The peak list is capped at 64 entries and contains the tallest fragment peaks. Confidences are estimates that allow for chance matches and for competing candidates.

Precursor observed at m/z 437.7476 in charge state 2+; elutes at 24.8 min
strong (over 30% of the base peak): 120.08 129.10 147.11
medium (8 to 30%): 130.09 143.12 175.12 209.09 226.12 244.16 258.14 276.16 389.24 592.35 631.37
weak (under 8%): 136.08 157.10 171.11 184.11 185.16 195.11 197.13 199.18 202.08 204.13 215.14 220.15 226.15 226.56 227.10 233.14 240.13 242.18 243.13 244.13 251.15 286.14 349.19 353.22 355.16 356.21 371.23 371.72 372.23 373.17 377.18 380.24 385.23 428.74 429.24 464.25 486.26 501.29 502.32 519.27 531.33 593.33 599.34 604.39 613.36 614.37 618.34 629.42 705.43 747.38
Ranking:
1) DEKIIEK - 75%
Matched peaks:
129.10: y_1-18
147.11: y_1
130.09: y_1-17
258.14: y_2-18
276.16: y_2
389.24: y_3
502.32: y_4
373.17: b_3
486.26: b_4
380.24: y_6^2+
371.72: y_6-17^2+
355.16: b_3-18
429.24: prec-17^2+
428.74: prec-18^2+
599.34: b_5
371.23: y_3-18

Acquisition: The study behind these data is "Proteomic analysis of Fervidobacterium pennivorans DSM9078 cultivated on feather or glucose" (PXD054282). Sample organism: Fervidobacterium pennivorans DSM 9078. Experimental condition: strain: DSM 9078; genome: CP003260. The peptides result from digestion with trypsin. The data come from Orbitrap Exploris 480.